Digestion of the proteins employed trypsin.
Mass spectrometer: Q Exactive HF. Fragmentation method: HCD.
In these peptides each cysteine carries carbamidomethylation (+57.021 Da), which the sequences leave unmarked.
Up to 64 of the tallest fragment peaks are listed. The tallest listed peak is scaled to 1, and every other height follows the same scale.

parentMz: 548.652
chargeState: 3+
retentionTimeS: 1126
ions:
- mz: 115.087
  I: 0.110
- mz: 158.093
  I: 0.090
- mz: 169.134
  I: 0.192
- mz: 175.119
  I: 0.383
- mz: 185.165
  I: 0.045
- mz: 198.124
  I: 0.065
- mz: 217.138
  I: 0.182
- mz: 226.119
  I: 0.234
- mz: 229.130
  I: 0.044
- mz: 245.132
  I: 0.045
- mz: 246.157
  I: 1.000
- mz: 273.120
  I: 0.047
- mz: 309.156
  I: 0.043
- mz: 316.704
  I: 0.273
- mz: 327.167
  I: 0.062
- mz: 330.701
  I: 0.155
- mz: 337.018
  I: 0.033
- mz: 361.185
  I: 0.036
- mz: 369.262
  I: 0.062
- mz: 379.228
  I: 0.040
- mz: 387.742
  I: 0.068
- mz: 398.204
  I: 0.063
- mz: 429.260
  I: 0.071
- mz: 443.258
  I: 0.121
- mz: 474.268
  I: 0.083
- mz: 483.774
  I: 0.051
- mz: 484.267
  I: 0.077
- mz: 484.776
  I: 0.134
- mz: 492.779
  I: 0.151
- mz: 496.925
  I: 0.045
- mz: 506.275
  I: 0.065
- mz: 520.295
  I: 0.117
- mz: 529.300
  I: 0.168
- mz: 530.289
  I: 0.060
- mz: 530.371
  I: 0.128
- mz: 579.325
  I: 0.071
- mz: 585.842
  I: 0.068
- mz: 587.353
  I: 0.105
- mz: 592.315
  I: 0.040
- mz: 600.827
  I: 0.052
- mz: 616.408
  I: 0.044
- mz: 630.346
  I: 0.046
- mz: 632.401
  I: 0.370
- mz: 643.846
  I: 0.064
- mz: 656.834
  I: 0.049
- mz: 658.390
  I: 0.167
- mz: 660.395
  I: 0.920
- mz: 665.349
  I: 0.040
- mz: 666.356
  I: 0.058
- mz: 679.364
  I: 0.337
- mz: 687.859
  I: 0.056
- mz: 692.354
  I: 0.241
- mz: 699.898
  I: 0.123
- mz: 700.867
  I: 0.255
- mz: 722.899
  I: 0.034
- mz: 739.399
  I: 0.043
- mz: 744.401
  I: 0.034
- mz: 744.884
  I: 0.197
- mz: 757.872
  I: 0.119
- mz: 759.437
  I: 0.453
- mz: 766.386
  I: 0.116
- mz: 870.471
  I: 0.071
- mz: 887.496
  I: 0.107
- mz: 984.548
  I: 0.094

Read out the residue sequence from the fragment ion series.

Charge 3+ and m/z 548.652 put the neutral mass of the precursor at 1642.934 Da.

y ladder from the C-terminus, baseline water + proton = 19.018:
y1 175.119: +156.101 = R
y2 246.157: +71.038 = A
y3 361.185: +115.028 = D
y4 474.268: +113.083 = L/I
y5 587.353: +113.085 = L/I
y6 658.390: +71.037 = A
y7 759.437: +101.047 = T
y8 887.496: +128.059 = Q
y9 984.548: +97.052 = P
From the final y ion to the whole peptide (MH+): 659.39 = residues not identified by this step

Reading the b ions from the N-terminus, with a proton (1.007) as the start:
b? 369.262: +368.255 = residues not identified by this step
b? 660.395: +291.133 = a gap that fits Q + Y (order open)

Sequence with mass gaps: <gap 368.255><gap 291.133>PQTALLDAR. Mass does not tell L from I, so L stands for either.

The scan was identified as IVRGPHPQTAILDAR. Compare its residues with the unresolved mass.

The gap of 368.255 is IVR, calculated 368.254.
The gap of 291.133 is GPH, calculated 291.133.
The whole peptide comes to 1642.927 Da, against 1642.934 measured.

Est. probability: 0.99
Interpreted peaks:
m/z 158.09: y1-NH3
m/z 175.12: y1
m/z 185.17: a2
m/z 198.12: int(PQ-CO)
m/z 226.12: int(PQ)
m/z 229.13: y2-NH3
m/z 246.16: y2
m/z 309.16: int(PQT-H2O)
m/z 327.17: int(PQT)
m/z 330.70: b6^2+
m/z 361.19: y3
m/z 369.26: b3
m/z 379.23: b7^2+
m/z 398.20: int(PQTA)
m/z 443.26: b8^2+
m/z 474.27: y4
m/z 483.77: y9-H2O^2+
m/z 484.27: y9-NH3^2+
m/z 484.78: b9-H2O^2+
m/z 492.78: y9^2+
m/z 520.30: b10-H2O^2+
m/z 529.30: b10^2+
m/z 585.84: b11^2+
m/z 587.35: y5
m/z 600.83: y11-H2O^2+
m/z 632.40: a6
m/z 658.39: y6
m/z 660.40: b6
m/z 699.90: b13^2+
m/z 759.44: y7
m/z 870.47: y8-NH3
m/z 887.50: y8
m/z 984.55: y9